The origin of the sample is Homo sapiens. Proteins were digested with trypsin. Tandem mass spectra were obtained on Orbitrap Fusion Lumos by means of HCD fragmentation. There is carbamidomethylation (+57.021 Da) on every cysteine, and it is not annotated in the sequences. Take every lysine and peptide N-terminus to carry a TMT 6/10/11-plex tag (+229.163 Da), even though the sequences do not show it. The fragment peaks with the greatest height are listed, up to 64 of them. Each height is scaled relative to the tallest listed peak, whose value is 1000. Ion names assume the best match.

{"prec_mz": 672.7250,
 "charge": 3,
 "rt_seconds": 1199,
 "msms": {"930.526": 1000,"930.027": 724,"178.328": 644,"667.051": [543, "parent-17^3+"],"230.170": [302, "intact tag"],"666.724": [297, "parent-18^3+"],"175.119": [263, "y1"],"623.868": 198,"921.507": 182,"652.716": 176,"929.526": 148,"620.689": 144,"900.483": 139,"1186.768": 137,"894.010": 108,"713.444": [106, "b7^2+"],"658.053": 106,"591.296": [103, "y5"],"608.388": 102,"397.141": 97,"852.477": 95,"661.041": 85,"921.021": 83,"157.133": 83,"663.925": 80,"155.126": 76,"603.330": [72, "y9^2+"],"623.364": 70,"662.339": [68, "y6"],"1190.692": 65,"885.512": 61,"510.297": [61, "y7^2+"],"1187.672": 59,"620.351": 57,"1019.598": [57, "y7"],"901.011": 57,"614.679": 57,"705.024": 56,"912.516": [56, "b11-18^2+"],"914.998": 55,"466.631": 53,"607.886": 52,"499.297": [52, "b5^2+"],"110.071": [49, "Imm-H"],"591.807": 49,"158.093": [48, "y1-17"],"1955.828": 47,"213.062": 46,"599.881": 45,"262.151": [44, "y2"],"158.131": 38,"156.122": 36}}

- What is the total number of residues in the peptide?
  Number of residues: 12.

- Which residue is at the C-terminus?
  R, that is, arginine.

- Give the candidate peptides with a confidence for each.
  {"SKHGEKAPMTSR": "very strong"}

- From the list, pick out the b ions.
  b5 and b7.

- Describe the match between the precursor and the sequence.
  We calculate m/z 672.7258, so the error is -1.1 ppm.

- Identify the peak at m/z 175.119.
  The ion y1 gives the peak at m/z 175.119; it corresponds to the last residue (R), charge 1+.